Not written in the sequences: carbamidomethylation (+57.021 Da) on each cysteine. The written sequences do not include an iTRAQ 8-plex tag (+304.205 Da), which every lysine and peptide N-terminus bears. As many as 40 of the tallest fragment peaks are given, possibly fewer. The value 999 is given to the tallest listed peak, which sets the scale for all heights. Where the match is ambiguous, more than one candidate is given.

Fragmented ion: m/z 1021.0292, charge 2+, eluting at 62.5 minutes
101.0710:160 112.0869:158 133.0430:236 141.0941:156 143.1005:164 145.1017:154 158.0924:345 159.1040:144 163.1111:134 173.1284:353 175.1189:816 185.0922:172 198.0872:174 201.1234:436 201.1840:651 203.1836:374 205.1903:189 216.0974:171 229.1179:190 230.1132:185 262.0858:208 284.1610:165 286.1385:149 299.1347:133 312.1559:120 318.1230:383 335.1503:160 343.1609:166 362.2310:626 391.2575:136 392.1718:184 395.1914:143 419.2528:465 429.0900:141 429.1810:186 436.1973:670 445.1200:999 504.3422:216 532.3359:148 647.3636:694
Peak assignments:
mz,ion
175.1189,y1 +R
335.1503,y2 +C
436.1973,y3 +T
362.2310,b1 +G
419.2528,b2 +G
532.3359,b3 +L
647.3636,b4 +D
158.0924,y1-NH3
318.1230,y2-NH3
391.2575,a2
504.3422,a3
173.1284,internal-SL-CO
198.0872,internal-QS-H2O
201.1234,internal-SL
216.0974,internal-QS
229.1179,internal-LD
230.1132,internal-TQ
262.0858,internal-TC
286.1385,internal-GLD
101.0710,immonium Q
112.0869,immonium R-NH3
133.0430,immonium C(cam)
Putative peptide: GGLDLTTQSLTVDTCR
Conf.: 0.90
Also possible: n/a
Modified residues: only the fixed ones
Molecular formula: C77[13C]7H145N24[15N]O31S
Precursor mass error: -1.3 ppm
Explained intensity: 62%
Backbone bonds with an ion: 7 of 15
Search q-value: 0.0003
Neutral mass: 2040.044 Da
Order not fixed by the main ion series: L5-D13

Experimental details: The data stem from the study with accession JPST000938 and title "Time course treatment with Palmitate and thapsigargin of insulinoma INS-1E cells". The sample under study is from Rattus rattus. Sample conditions: material: INS-1E insulinoma cells; strain: INS-1E. The proteins were cleaved with trypsin. Acquisition details: instrument LTQ Orbitrap Velos, fragmentation HCD.